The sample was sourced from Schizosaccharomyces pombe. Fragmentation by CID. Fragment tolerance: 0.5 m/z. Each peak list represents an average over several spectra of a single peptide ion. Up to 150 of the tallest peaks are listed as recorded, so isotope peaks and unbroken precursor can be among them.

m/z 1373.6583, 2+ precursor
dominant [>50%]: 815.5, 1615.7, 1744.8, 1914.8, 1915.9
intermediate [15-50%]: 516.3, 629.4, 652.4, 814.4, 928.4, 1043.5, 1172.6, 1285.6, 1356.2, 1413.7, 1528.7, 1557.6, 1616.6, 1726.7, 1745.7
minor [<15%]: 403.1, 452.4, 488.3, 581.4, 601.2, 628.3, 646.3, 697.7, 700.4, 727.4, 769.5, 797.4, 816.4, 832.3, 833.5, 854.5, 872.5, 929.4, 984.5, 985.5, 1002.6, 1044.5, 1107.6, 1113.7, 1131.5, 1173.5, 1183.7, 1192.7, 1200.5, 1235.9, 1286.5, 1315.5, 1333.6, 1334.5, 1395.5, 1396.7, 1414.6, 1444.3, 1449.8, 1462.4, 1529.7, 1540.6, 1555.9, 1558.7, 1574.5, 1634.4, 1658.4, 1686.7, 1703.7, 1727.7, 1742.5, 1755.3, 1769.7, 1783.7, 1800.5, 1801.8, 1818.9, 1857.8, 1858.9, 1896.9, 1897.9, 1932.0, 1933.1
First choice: QFSGLIADGIESDQLEDIYAEAYAK 99%
Modified residues: none
Elemental formula: C122H184N28O44
Calculated monoisotopic mass: 2745.3021 Da
Share of listed intensity explained: 86%
Backbone bonds with an ion: 17 of 24
Order taken from the database: Q1-S3, G4-L5, A7-D8, A22-K25
Fragment ions: 403.1 [b4-NH3] | 452.4 [y4] | 516.3 [b5-NH3] | 581.4 [y5] | 628.3 [b6-H2O] | 629.4 [b6-NH3] | 646.3 [b6] | 652.4 [y6] | 700.4 [b7-NH3] | 797.4 [y7-H2O] | 814.4 [b8-H2O] | 815.5 [y7] | 816.4 [y7 iso1] | 832.3 [b8] | 872.5 [b9-NH3] | 928.4 [y8] | 984.5 [b10-H2O] | 985.5 [b10-NH3] | 1002.6 [b10] | 1043.5 [y9] | 1044.5 [y9 iso1] | 1107.6 [y20²⁺] | 1113.7 [b11-H2O] | 1131.5 [b11] | 1172.6 [y10] | 1173.5 [y10 iso1] | 1192.7 [y22²⁺] | 1200.5 [b12-H2O] | 1285.6 [y11] | 1286.5 [y11 iso1] | 1315.5 [b13-H2O] | 1333.6 [b13] | 1334.5 [b13 iso1] | 1396.7 [y12-NH3] | 1413.7 [y12] | 1414.6 [y12 iso1] | 1528.7 [y13] | 1529.7 [y13 iso1] | 1557.6 [b15-NH3] | 1558.7 [b15-NH3 iso1] | 1615.7 [y14] | 1616.6 [y14 iso1] | 1686.7 [b16-NH3] | 1703.7 [b16] | 1726.7 [y15-H2O] | 1727.7 [y15-H2O iso1] | 1744.8 [y15] | 1745.7 [y15 iso1] | 1801.8 [b17-NH3] | 1818.9 [b17] | 1857.8 [y16] | 1858.9 [y16 iso1] | 1896.9 [y17-H2O] | 1914.8 [y17] | 1915.9 [y17 iso1] | 1932.0 [b18] | 1933.1 [b18 iso1]